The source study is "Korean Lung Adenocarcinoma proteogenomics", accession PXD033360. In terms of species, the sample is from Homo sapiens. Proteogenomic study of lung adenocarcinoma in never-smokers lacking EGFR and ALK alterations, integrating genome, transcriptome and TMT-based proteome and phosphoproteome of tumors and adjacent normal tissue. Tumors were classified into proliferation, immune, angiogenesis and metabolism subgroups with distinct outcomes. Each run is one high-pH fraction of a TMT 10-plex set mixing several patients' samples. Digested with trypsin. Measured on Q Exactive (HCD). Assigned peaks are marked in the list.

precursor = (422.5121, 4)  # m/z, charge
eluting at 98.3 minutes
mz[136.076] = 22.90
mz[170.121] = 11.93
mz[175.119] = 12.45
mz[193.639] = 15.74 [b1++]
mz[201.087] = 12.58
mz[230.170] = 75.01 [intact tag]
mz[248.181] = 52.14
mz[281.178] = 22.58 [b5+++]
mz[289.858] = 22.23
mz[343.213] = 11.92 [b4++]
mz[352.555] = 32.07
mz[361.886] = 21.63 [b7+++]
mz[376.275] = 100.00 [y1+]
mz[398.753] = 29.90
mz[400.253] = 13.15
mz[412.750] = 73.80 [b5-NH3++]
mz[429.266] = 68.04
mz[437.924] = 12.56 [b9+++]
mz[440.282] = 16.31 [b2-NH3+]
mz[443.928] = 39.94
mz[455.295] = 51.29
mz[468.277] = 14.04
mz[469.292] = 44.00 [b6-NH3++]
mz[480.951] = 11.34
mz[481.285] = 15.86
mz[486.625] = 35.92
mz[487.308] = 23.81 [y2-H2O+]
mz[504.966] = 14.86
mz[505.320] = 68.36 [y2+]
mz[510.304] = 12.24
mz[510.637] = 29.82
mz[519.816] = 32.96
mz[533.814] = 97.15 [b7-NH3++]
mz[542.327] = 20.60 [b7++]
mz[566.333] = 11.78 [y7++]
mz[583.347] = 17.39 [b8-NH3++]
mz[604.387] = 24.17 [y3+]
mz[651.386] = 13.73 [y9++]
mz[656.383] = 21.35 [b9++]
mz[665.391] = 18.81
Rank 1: (tmt)-RAVERLEVEK(tmt) - 99%
Modifications: a TMT 6/10/11-plex tag on the N-terminus and a TMT 6/10/11-plex tag on K10
Calculated mass: 1686.0194 Da
Precursor error: -0.1 ppm
Bond coverage: 7 of 9
Source protein: Vigilin (HDLBP, Q00341)
Position in protein: 222-231
Stretches of unproven order: A2-V3, L6-E7